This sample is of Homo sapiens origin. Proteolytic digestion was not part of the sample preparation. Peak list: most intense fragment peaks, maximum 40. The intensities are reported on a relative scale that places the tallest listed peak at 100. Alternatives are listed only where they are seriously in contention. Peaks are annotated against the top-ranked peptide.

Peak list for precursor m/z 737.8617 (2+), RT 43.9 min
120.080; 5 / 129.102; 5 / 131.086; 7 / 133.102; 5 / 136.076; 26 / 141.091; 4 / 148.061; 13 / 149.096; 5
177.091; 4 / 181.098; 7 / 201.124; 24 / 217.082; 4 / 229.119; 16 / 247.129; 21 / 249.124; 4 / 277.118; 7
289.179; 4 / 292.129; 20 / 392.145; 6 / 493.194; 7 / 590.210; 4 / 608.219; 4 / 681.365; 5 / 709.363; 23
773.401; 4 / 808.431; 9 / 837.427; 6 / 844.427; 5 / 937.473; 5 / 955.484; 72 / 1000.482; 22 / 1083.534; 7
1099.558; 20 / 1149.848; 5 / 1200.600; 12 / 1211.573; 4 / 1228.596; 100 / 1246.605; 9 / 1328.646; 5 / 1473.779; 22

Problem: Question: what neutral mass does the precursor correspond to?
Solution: M = (m/z − 1.00728) × 2 = 1473.709 Da.

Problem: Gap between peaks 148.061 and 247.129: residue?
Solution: Delta = 99.068; match: valine (V) (residue mass 99.068).

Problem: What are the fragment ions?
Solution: 148.061 y1 +E; 247.129 y2 +V; 955.484 y9; 1083.534 y10 +Q; 1246.605 y11 +Y; 229.119 b2 +DI; 773.401 b6; 844.427 b7 +A; 1099.558 b10 +PSA; 1228.596 b11 +E; 937.473 y9-H2O; 1211.573 b11-NH3; 201.124 a2; 1200.600 a11; 292.129 internal YQ; 136.076 immonium Y

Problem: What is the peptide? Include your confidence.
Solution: DIYQPRAPSAEVE
Confidence: very high

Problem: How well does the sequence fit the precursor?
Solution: Taking 737.8623 as the calculated m/z, the error equals -0.8 ppm.